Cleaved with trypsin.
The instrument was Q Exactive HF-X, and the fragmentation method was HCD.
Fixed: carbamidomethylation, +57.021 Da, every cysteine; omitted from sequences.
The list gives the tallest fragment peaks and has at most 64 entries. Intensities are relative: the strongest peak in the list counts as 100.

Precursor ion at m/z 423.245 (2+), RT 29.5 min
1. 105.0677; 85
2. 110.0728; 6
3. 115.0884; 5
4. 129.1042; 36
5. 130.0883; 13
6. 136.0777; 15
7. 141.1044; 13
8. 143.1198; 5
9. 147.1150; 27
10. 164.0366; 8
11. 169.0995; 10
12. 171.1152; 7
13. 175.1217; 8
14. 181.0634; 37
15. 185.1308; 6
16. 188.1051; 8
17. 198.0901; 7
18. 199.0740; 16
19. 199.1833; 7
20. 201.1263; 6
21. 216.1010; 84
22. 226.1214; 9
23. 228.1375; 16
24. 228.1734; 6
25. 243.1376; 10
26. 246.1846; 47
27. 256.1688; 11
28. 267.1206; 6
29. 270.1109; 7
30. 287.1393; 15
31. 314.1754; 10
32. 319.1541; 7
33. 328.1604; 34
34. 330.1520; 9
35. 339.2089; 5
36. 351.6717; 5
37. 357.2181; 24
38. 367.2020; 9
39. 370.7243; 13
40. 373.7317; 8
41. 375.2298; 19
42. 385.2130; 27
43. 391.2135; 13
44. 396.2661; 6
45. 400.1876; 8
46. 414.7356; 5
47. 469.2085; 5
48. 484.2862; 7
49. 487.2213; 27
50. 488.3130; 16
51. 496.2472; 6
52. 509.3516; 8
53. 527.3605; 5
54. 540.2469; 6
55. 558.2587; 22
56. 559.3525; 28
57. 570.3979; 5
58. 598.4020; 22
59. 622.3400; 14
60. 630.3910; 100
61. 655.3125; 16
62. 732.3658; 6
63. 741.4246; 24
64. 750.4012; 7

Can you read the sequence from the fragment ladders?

From precursor m/z 423.245 and charge 2+, the neutral mass comes to 844.475 Da.

Reading the y ions from the C-terminus, with water plus a proton (19.018) as the start:
y1 147.1150: +128.0972 = K
y2 246.1846: +99.0696 = V
y3 375.2298: +129.0452 = E
y4 488.3130: +113.0832 = L/I
y5 559.3525: +71.0395 = A
y6 630.3910: +71.0385 = A
Mass difference, last y ion to MH+: 215.09 = maybe N + T, or Q + S; order not shown

b series, read from the N-terminus, beginning at a proton (1.007):
b2 216.1010: +215.0937 = maybe N + T, or Q + S; order not shown
b3 287.1393: +71.0383 = A

These singly charged ions give only part of the sequence: (215.0937 Da)AALEVK. Each L may be isoleucine.

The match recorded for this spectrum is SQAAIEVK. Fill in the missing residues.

The gap of 215.0937 is SQ, calculated 215.091.
Peptide mass: 844.465 Da (calculated).

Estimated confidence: 0.99
Fragment assignments: 129.1042 -> y1-H2O, 130.0883 -> y1-NH3, 147.1150 -> y1, 185.1308 -> internal-AI, 188.1051 -> a2, 198.0901 -> b2-H2O, 199.0740 -> b2-NH3, 216.1010 -> b2, 228.1734 -> y2-H2O, 243.1376 -> internal-IE, 246.1846 -> y2, 256.1688 -> internal-AAI, 270.1109 -> b3-NH3, 287.1393 -> b3, 314.1754 -> internal-AIE, 357.2181 -> y3-H2O, 370.7243 -> y7-H2O 2+, 375.2298 -> y3, 385.2130 -> internal-AAIE, 414.7356 -> precursor-NH3 2+, 488.3130 -> y4, 559.3525 -> y5, 630.3910 -> y6, 741.4246 -> y7-NH3